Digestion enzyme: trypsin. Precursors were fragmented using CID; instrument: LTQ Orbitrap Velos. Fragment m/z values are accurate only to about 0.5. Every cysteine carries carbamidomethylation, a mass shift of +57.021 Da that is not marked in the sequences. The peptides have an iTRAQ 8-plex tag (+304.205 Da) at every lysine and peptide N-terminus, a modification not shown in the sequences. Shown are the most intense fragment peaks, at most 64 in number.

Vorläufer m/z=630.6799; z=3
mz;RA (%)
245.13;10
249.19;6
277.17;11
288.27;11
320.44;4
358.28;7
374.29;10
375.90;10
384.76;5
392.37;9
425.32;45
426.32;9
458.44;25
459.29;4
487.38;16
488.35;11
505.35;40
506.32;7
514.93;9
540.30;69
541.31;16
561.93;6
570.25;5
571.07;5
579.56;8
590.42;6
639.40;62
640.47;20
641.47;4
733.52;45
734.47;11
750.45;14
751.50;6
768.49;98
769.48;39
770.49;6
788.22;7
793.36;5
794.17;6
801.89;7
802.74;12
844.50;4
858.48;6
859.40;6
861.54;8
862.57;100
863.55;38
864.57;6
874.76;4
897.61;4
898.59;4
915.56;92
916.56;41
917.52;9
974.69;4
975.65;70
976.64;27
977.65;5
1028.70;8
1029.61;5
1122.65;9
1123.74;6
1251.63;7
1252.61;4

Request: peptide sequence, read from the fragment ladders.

Neutral precursor mass: 1889.018 Da, from m/z 630.6799 at charge 3+.

y series from the C-terminal end, starting value H2O + H+ (19.018):
y2 288.27: +269.25 = a gap that could be L/I + R
y3 425.32: +137.05 = H
y4 540.30: +114.98 = D
y5 639.40: +99.10 = V
y6 768.49: +129.09 = E
y7 915.56: +147.07 = F
y8 1028.70: +113.14 = L/I
Going from the last y ion to the whole peptide (MH+): 861.33 = a stretch of undetermined residues

Series: b; read from: N-terminus; start: a proton (1.007):
b1 392.37: +391.36 = S with the terminal +304.21
b2 505.35: +112.98 = L/I
b(n) 862.57: +357.22 = a stretch of undetermined residues
b(n) 975.65: +113.08 = L/I
b(n) 1122.65: +147.00 = F
b(n) 1251.63: +128.98 = E

Sequence with mass gaps: SL[357.22 Da]LFEVDH[269.25 Da]. L stands for leucine or isoleucine, which have the same mass.

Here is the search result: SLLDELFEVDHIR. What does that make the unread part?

The gap of 357.22 is LDE, calculated 357.154.
The gap of 269.25 is IR, calculated 269.185.
Calculated mass 1889.020 Da; observed 1889.018 Da.

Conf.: secure
Peaks accounted for: 288.27 y2; 320.44 y5^2; 375.90 y6-H2O^2; 384.76 y6^2; 392.37 b1; 425.32 y3; 426.32 y3 isotope; 458.44 y7^2; 487.38 b2-H2O; 505.35 b2; 506.32 b2 isotope; 514.93 y8^2; 540.30 y4; 541.31 y4 isotope; 561.93 b7^2; 579.56 y9^2; 590.42 a3; 639.40 y5; 640.47 y5 isotope; 733.52 b4 or b10^2; 768.49 y6; 769.48 y6 isotope; 801.89 b11^2; 844.50 b5-H2O; 858.48 b12^2; 862.57 b5; 863.55 b5 isotope; 915.56 y7; 916.56 y7 isotope; 975.65 b6; 976.64 b6 isotope; 1028.70 y8; 1029.61 y8 isotope; 1122.65 b7; 1123.74 b7 isotope; 1251.63 b8; 1252.61 b8 isotope